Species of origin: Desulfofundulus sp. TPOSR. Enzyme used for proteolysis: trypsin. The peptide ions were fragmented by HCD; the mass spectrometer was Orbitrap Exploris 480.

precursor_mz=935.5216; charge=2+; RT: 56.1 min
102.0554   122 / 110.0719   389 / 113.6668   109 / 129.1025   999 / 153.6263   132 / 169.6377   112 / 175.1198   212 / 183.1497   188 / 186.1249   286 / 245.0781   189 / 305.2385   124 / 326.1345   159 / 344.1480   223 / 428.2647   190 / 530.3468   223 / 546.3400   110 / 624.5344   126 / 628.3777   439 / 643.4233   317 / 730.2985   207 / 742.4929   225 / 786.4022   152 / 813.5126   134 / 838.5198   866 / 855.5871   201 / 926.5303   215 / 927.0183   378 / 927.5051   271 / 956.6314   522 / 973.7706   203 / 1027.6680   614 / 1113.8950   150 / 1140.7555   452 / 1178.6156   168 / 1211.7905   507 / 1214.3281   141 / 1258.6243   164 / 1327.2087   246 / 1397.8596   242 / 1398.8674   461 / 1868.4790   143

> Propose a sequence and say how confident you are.
EDVEGEALATLVLNKLR (0.99)

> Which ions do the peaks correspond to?
102.0554 → a1
175.1198 → y1
245.0781 → b2
326.1345 → b3-18
344.1480 → b3
530.3468 → y4
643.4233 → y5
730.2985 → b7
742.4929 → y6
855.5871 → y7
926.5303 → prec-18^2
927.0183 → prec-17^2
956.6314 → y8
1027.6680 → y9
1140.7555 → y10
1211.7905 → y11
1397.8596 → y13

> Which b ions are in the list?
b2, b3 and b7.

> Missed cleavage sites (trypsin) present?
1 altogether: after K15.

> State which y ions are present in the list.
y1, y4, y5, y6, y7, y8, y9, y10, y11 and y13.